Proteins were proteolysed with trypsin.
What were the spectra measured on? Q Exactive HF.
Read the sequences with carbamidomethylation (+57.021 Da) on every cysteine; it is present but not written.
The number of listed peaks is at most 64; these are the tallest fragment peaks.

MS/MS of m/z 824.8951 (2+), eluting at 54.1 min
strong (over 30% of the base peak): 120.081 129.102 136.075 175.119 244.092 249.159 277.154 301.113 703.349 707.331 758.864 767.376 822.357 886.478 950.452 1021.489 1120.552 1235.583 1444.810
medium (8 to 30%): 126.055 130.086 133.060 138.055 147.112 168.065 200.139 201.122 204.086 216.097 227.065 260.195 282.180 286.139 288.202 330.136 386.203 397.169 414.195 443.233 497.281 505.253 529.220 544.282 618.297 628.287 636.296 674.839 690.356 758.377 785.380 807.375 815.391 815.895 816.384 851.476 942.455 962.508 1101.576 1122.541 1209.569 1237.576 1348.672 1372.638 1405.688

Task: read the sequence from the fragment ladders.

Precursor m/z 824.8951, charge 2+, neutral mass 1647.776 Da.

y series, C-terminal residue first, counted from water plus a proton (19.018):
y1 175.119: +156.101 = R
y 505.253: +330.134 = a stretch of undetermined residues
y 636.296: +131.043 = M
y 707.331: +71.035 = A
y 822.357: +115.026 = D
y 950.452: +128.095 = K
y 1021.489: +71.037 = A
y 1120.552: +99.063 = V
y 1235.583: +115.031 = D
y 1348.672: +113.089 = L/I
y 1405.688: +57.016 = G
From the final y ion to the full peptide (MH+): 243.09 = a gap that may be D + Q, or E + N, or G + W (this step gives no order)

b ladder, starting at 1.007 for a proton, read from the N-terminus:
b2 244.092: +243.085 = a gap that may be D + Q, or E + N, or G + W (this step gives no order)
b3 301.113: +57.021 = G
b4 414.195: +113.082 = L/I
b5 529.220: +115.025 = D
b6 628.287: +99.067 = V
b 942.455: +314.168 = a gap that may be K + W (this step gives no order)

Combined: [243.085 Da]GLDVAKDAM[330.134 Da]R. These steps give only the mass of each gap. L = Leu or Ile.

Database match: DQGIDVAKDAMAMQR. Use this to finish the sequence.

- DQ: calculated 243.086, observed 243.085
- AMQ: calculated 330.136, observed 330.134
Calculated mass 1647.771 Da; observed 1647.776 Da.

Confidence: confident, 99%
Peak assignments: 175.119 -> y(1), 505.253 -> y(4), 636.296 -> y(5), 707.331 -> y(6), 822.357 -> y(7), 950.452 -> y(8), 1021.489 -> y(9), 1120.552 -> y(10), 1235.583 -> y(11), 618.297 -> y(11)++, 1348.672 -> y(12), 674.839 -> y(12)++, 1405.688 -> y(13), 703.349 -> y(13)++, 767.376 -> y(14)++, 244.092 -> b(2), 301.113 -> b(3), 414.195 -> b(4), 529.220 -> b(5), 628.287 -> b(6), 942.455 -> b(9), 758.377 -> y(14)-H2O++, 758.864 -> y(14)-NH3++, 227.065 -> b(2)-NH3, 397.169 -> b(4)-NH3, 216.097 -> a(2), 386.203 -> a(4), 815.895 -> prec-H2O++, 816.384 -> prec-NH3++, 200.139 -> internal AK, 286.139 -> internal GID